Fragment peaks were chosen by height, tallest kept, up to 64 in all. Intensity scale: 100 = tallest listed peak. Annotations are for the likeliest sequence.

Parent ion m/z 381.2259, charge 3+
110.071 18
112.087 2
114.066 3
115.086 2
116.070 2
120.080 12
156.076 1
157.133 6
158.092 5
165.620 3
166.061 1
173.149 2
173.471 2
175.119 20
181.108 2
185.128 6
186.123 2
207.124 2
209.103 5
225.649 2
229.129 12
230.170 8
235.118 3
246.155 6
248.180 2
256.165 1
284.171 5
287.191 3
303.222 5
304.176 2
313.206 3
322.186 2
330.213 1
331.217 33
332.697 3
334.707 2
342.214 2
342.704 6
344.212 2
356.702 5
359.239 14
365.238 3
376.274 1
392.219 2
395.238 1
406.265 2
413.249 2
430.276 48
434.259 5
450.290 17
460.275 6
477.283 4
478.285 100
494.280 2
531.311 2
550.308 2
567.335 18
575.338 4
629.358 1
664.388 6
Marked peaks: 175.119 (y_1 +R), 246.155 (y_2 +A), 359.239 (y_3 +I), 430.276 (y_4 +A), 567.335 (y_5 +H), 284.171 (y_5^2), 664.388 (y_6 +P), 332.697 (y_6^2), 331.217 (b_1 +(+229.16)-T), 478.285 (b_2 +F), 575.338 (b_3 +P), 356.702 (b_4^2 +H), 392.219 (b_5^2 +A), 158.092 (y_1-17), 229.129 (y_2-17), 342.214 (y_3-17), 413.249 (y_4-17), 550.308 (y_5-17), 460.275 (b_2-18), 303.222 (a_1), 450.290 (a_2), 157.133 (AI-28 internal), 181.108 (HA-28 internal), 185.128 (AI internal), 207.124 (PH-28 internal), 209.103 (HA internal), 235.118 (PH internal), 256.165 (AIA internal), 322.186 (HAI internal), 110.071 (imm H), 112.087 (imm R-17), 120.080 (imm F), 230.170 (tag ion)
What it could be:
#1 (+229.16)-TFPHAIAR (99%)
Elemental formula: C50[13C]4H85N14[15N]O12
Precursor mass error: -4.2 ppm
From protein: Putative golgi vesicle protein (CTHT_0032960, G0S5H3)
Position in protein: 124-131
Organism: Chaetomium thermophilum
Observed mass: 1140.656 Da
Stretches of unproven order: none

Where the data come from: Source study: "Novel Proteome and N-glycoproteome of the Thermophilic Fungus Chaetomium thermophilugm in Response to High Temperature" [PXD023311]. This sample is of Thermochaetoides thermophila origin. Conditions of this sample: strain: CGMCC 3.17990; material: mycelium; medium: CCM medium; time: 3 days growth; temperature: 30, 50 and 55 °C mixed in one TMT set; fraction: 8. Digestion was done with trypsin. MS/MS on Q Exactive Plus, fragmentation by HCD.